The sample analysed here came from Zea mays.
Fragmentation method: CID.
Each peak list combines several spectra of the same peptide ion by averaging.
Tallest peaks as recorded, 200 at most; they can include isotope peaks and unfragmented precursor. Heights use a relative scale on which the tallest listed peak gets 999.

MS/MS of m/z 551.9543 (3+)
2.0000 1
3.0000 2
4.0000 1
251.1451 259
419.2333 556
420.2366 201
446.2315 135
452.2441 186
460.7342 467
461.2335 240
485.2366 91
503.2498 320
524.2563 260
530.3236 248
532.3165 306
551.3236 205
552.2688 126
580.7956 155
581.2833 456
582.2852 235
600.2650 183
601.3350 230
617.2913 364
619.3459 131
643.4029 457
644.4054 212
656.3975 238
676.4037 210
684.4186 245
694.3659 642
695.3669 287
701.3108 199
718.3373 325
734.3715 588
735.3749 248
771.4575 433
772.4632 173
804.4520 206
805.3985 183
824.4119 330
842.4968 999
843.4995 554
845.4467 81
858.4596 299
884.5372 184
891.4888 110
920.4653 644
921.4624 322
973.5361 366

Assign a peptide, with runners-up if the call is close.
1) HLPAISDPEIESAFK, probability 99%

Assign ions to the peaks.
y4+ = 452.2441; y5+ = 581.2833; y6+ = 694.3659; y8+ = 920.4653; y8++ = 460.7342; b2+ = 251.1451; b4+ = 419.2333; b5+ = 532.3165; b6+ = 619.3459; b7+ = 734.3715; y7-H2O+ = 805.3985; b6-H2O+ = 601.3350; b4+ M+1 = 420.2366; y8++ M+1 = 461.2335; y5+ M+1 = 582.2852; y6+ M+1 = 695.3669; b7+ M+1 = 735.3749; y8+ M+1 = 921.4624

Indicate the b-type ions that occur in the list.
b2, b4, b5, b6 and b7.

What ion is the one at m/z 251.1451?
The ion observed at m/z 251.1451 is b2+. It represents the first 2 residues (HL), charge 1+.